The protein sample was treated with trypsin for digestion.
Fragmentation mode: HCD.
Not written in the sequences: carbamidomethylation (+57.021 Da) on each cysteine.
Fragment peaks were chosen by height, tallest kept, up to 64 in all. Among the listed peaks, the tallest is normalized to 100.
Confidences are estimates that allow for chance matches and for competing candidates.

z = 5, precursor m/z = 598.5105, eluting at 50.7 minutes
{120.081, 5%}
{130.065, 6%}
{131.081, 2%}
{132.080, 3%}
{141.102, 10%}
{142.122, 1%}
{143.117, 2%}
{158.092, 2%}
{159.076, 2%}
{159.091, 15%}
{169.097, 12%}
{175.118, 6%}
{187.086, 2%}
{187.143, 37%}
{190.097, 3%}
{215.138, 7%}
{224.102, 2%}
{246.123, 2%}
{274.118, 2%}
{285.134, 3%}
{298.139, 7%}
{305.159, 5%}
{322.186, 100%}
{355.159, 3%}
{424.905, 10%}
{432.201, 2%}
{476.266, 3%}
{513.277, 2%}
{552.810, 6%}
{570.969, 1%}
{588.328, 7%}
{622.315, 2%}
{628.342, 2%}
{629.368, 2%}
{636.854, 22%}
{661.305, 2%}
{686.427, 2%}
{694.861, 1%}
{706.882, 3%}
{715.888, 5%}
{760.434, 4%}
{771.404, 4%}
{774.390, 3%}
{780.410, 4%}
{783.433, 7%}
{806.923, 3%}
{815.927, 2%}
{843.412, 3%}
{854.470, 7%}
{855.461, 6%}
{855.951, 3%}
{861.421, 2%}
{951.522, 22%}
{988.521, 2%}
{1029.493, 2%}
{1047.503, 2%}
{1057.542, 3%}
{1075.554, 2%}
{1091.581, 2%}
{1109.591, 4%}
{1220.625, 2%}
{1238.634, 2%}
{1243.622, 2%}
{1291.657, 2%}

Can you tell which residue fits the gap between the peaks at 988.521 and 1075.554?
The gap amounts to 87.033; the matching residue is serine (S) at residue mass 87.032.

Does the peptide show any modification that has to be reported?
No reportable modification.

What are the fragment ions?
120.081 → imm(F)
131.081 → int GT-CO
141.102 → int PA-CO
158.092 → y1-NH3
159.076 → int GT
159.091 → imm(W)
169.097 → int PA
175.118 → y1
187.143 → a2
215.138 → b2
246.123 → int SW-CO
274.118 → int SW
285.134 → int FH
298.139 → int PAE
305.159 → y2-NH3
322.186 → y2
355.159 → int PAEG
424.905 → y11 3+
432.201 → int FHF
513.277 → int PASTR
552.810 → y9 2+
588.328 → y10 2+
622.315 → b10-H2O 2+
628.342 → y11-NH3 2+
636.854 → y11 2+
706.882 → y13-H2O 2+
715.888 → y13 2+
760.434 → y6
771.404 → y14-H2O 2+
780.410 → y14 2+
806.923 → y15-H2O 2+
815.927 → y15 2+
988.521 → b8
1057.542 → y19 2+
1075.554 → b9
1243.622 → b10-H2O

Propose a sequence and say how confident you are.
TLTQFHFLSWPAEGTPASTRPLLDFR
Confidence in the match: very strong, 99%

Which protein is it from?
Receptor-type tyrosine-protein phosphatase-like N (PTPRN, Q16849), residues 866 to 891.